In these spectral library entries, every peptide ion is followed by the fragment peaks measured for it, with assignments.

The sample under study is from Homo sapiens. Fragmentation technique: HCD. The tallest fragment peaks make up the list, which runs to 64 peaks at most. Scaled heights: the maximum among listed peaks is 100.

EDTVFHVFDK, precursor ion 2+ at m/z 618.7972
86.097=69
88.040=10 = D immonium
102.056=31 = a1
110.072=38 = H immonium
120.081=31 = F immonium
129.103=74 = y1-H2O
130.087=34 = y1-NH3
133.061=19
136.076=31
147.113=63 = y1
159.092=9
173.128=23 = internal TV-CO
175.119=22
181.060=7
183.149=7
199.071=24
200.140=7
201.124=9 = internal TV
211.143=8
217.082=16 = a2
227.066=36 = b2-H2O
237.135=8 = internal HV
243.108=9
244.093=30
244.129=7 = y2-H2O
245.077=40 = b2
262.139=33 = y2
279.134=9
285.133=28 = internal FH
310.104=8
327.130=10
327.203=9
328.113=42 = b3-H2O
346.126=39 = b3
355.197=17
384.201=41 = internal VFH
396.706=7 = y6(2+)
399.188=19
409.211=46 = y3
427.180=30 = b4-H2O
432.256=19
454.266=8
468.254=7
496.766=29 = y8(2+)
499.229=17 = internal HVFD
508.277=37 = y4
526.803=7
565.300=36
584.318=7
600.785=20
609.792=53 = parent-H2O(2+)
645.331=55 = y5
646.312=7
711.308=19 = b6-H2O
729.318=10 = b6
766.385=21
779.399=15
792.402=100 = y6
891.471=17 = y7
892.474=17 = y7+i
992.514=27 = y8
993.516=28 = y8+i
1091.504=7
1107.539=8 = y9
Posterior probability: 99%